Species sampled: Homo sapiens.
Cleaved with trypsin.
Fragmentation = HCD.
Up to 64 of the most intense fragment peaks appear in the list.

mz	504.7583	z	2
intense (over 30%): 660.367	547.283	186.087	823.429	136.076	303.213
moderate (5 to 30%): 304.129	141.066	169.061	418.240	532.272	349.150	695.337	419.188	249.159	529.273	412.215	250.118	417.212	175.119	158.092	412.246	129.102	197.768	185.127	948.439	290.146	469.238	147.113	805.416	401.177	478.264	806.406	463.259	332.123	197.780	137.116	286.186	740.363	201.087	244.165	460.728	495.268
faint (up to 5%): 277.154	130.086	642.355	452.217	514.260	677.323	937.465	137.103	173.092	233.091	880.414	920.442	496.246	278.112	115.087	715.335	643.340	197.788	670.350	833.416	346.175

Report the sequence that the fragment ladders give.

The neutral mass of the precursor (m/z 504.7583, 2+) is 1007.502 Da.

Take water plus a proton (19.018) as the start and read the y series from the C-terminus:
y1 147.113: +128.095 = K
y2 303.213: +156.100 = R
y3 418.240: +115.027 = D
y4 547.283: +129.043 = E
y5 660.367: +113.084 = L/I
y6 823.429: +163.062 = Y
y7 937.465: +114.036 = N
Gap from the last y ion to MH+: 71.04 = A

We read the b series from the N-terminus, starting from a proton (1.007):
b2 186.087: +185.080 = a gap (could be A + N, or G + Q, in either order)
b3 349.150: +163.063 = Y

The peptide in the match is ANYLEDRK, at 1007.504 Da by calculation. Telling L from I takes more than these masses.

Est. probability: 0.99
Annotation: 129.10: y1-H2O, 130.09: y1-NH3, 136.08: imm(Y), 147.11: y1, 158.09: a2, 169.06: b2-NH3, 186.09: b2, 249.16: internal-YL-CO, 250.12: internal-NY-CO, 277.15: internal-YL, 278.11: internal-NY, 286.19: y2-NH3, 303.21: y2, 332.12: b3-NH3, 349.15: b3, 401.18: internal-EDR, 412.22: y6++, 418.24: y3, 460.73: y7-NH3++, 469.24: y7++, 496.25: p-NH3++, 514.26: internal-LEDR, 529.27: y4-H2O, 547.28: y4, 642.36: y5-H2O, 643.34: y5-NH3, 660.37: y5, 805.42: y6-H2O, 806.41: y6-NH3, 823.43: y6, 920.44: y7-NH3, 937.47: y7